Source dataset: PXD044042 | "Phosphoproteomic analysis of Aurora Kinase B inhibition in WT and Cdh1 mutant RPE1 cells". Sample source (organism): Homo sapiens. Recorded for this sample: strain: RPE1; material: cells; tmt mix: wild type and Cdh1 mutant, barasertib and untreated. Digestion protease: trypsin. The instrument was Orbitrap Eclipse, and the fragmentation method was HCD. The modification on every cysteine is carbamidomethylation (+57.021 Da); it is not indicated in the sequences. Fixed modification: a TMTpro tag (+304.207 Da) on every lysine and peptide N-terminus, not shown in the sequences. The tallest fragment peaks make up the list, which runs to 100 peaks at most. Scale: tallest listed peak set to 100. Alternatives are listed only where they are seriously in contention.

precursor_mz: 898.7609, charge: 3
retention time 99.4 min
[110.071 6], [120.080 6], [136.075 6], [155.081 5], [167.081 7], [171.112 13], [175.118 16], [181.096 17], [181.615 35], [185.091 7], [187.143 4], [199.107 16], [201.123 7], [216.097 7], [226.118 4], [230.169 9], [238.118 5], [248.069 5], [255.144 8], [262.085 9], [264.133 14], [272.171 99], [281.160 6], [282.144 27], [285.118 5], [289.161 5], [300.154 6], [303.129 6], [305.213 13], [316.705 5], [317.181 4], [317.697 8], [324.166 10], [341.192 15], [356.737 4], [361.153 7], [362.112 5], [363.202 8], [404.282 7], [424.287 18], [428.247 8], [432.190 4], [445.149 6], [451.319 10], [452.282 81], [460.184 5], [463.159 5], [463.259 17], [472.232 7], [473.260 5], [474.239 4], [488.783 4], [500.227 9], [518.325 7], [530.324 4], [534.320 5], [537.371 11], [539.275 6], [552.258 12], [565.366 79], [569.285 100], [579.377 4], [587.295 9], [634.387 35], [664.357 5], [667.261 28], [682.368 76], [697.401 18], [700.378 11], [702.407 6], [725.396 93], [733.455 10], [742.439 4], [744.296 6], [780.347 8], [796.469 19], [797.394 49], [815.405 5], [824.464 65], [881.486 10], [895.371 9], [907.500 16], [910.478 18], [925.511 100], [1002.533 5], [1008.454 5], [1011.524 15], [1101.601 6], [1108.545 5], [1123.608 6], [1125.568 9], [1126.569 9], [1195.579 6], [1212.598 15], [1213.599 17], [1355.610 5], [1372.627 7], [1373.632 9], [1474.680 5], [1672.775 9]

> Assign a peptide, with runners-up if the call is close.
FICVTPTTCSNTIDLPMS[Phospho]PR
Estimated probability: 99%
Not ruled out: none

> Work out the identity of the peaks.
120.08 = F immonium, 171.11 = internal TP-CO, 175.12 = y1, 181.10 = internal TP-H2O, 199.11 = internal TP, 201.12 = internal VT, 216.10 = internal NT, 248.07 = internal CS, 255.14 = y2-NH3, 262.09 = internal TC, 272.17 = y2, 282.14 = internal TPT-H2O, 285.12 = internal SNT-H2O, 300.15 = internal TPT, 303.13 = internal SNT, 305.21 = cleaved tag, 341.19 = y3-H3PO4, 361.15 = internal CVT, 362.11 = internal CSN, 424.29 = a1, 452.28 = b1, 460.18 = internal PTTC, 463.16 = internal TCSN, 472.23 = y4-H3PO4, 474.24 = internal ICVT, 537.37 = a2, 565.37 = b2, 569.29 = y5-H3PO4, 667.26 = y5, 682.37 = y6-H3PO4, 697.40 = a3, 725.40 = b3, 780.35 = y6, 796.47 = a4, 797.39 = y7-H3PO4, 824.46 = b4, 895.37 = y7, 907.50 = b5-H2O, 910.48 = y8-H3PO4, 925.51 = b5, 1008.45 = y8, 1011.52 = y9-H3PO4, 1123.61 = b7, 1125.57 = y10-H3PO4, 1126.57 = y10-H3PO4 M+1, 1212.60 = y11-H3PO4, 1213.60 = y11-H3PO4 M+1, 1372.63 = y12-H3PO4, 1373.63 = y12-H3PO4 M+1